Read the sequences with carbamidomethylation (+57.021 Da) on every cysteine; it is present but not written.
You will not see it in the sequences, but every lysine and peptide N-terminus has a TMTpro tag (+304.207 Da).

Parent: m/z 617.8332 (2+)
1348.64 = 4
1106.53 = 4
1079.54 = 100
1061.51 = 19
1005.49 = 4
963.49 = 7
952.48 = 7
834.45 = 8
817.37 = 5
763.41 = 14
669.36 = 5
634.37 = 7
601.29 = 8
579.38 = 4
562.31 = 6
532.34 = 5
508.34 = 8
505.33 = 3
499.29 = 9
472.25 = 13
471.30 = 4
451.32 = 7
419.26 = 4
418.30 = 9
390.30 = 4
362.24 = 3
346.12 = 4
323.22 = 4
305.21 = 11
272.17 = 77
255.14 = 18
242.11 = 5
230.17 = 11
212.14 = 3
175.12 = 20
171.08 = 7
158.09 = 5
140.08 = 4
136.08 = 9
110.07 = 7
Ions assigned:
  175.12 y1 +R
  272.17 y2 +P
  472.25 y4 +AE
  601.29 y5 +E
  817.37 y7 +SE
  418.30 b1 +L
  505.33 b2 +S
  634.37 b3 +E
  763.41 b4 +E
  834.45 b5 +A
  963.49 b6 +E
  158.09 y1-NH3
  255.14 y2-NH3
  390.30 a1
  346.12 int(SEE)
  305.21 tag ion
Sequence: LSEEAEPR
Confidence in the match: 0.90
Modified residues: only the fixed ones; Molecular formula: C46[13C]7H88N12[15N]2O19; Precursor mass error: -0.6 ppm; Intensity explained: 47%

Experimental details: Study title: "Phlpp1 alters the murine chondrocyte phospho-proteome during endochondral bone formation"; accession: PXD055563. organism=Mus musculus. Sample conditions: material: chondrocytes; extract: total protein (unenriched); fraction: 12. The sample was digested using trypsin. The data come from Orbitrap Fusion Lumos.